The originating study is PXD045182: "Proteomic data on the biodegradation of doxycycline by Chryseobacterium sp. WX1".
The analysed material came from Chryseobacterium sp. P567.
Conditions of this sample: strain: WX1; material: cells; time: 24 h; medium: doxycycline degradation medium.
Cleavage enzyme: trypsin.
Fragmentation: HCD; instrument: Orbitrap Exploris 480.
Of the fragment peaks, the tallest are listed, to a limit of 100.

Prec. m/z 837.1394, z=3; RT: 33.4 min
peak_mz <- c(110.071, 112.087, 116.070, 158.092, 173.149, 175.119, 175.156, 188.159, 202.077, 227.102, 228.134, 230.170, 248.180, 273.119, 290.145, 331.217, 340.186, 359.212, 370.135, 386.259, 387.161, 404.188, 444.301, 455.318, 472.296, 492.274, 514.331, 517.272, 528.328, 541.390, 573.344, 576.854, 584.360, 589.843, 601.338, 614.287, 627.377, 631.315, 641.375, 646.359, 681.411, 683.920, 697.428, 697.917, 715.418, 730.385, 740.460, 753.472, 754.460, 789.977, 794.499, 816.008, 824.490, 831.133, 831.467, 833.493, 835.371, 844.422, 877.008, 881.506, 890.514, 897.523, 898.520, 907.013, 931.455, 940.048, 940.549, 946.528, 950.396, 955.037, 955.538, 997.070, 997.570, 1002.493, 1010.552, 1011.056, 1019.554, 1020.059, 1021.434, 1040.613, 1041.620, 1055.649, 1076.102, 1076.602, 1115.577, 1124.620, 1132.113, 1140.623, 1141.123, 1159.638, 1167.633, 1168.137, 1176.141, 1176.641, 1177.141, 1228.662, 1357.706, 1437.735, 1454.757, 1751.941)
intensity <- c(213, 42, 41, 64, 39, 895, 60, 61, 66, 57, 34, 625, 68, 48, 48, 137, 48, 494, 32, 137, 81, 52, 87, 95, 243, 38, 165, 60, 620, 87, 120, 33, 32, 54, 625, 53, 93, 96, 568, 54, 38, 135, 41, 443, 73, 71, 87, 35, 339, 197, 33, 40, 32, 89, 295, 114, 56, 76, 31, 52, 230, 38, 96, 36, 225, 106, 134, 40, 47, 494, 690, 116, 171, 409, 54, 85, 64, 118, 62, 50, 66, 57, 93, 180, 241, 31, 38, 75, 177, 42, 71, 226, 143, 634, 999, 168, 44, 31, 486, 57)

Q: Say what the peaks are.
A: 175.119 [y1 +R], 290.145 [y2 +D], 404.188 [y3 +N], 517.272 [y4 +L], 631.315 [y5 +N], 730.385 [y6 +V], 844.422 [y7 +N], 931.455 [y8 +S], 1002.493 [y9 +A], 1115.577 [y10 +I], 1228.662 [y11 +L], 1357.706 [y12 +E], 1454.757 [y13 +P], 955.037 [y15++ +PK[TMT6plex]], 1019.554 [y16++ +E], 1076.102 [y17++ +I], 359.212 [b1 +[TMT6plex]-E], 472.296 [b2 +I], 601.338 [b3 +E], 1055.649 [b5 +PK[TMT6plex]], 528.328 [b5++], 576.854 [b6++ +P], 641.375 [b7++ +E], 697.917 [b8++ +L], 754.460 [b9++ +I], 789.977 [b10++ +A], 833.493 [b11++ +S], 890.514 [b12++ +N], 940.048 [b13++ +V], 997.070 [b14++ +N], 1168.137 [b17++ +LND], 158.092 [y1-NH3], 273.119 [y2-NH3], 387.161 [y3-NH3], 614.287 [y5-NH3], 1437.735 [y13-NH3], 946.528 [y15-NH3++], 1010.552 [y16-H2O++], 824.490 [b11-H2O++], 881.506 [b12-H2O++], 1159.638 [b17-NH3++], 331.217 [a1], 444.301 [a2], 573.344 [a3], 831.133 [p-H2O+++], 831.467 [p-NH3+++], 227.102 [int(EP)], 228.134 [int(NL)], 340.186 [int(IEP)], 455.318 [int(PK[TMT6plex])], 584.360 [int(EPK[TMT6plex])], 681.411 [int(EPK[TMT6plex]P)], 794.499 [int(PK[TMT6plex]PEL)], 112.087 [Imm-R-NH3], 230.170 [cleaved tag], 940.549 [b13++ M+1], 955.538 [y15++ M+1], 997.570 [b14++ M+1], 1011.056 [y16-H2O++ M+1], 1020.059 [y16++ M+1], 1076.602 [y17++ M+1]

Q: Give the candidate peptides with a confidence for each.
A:
  [TMT6plex]-EIEPK[TMT6plex]PELIASNVNLNDR (prob. 99%)
Likely interfering peptide: [TMT6plex]-VVLPDTM[Oxidation]AGC[Carbamidomethyl]SLADGC[Carbamidomethyl]SGEGLR (3+, m/z 837.40): 541.390 [b3], 753.472 [b5], 835.371 [y8], 950.396 [y9], 1021.434 [y10]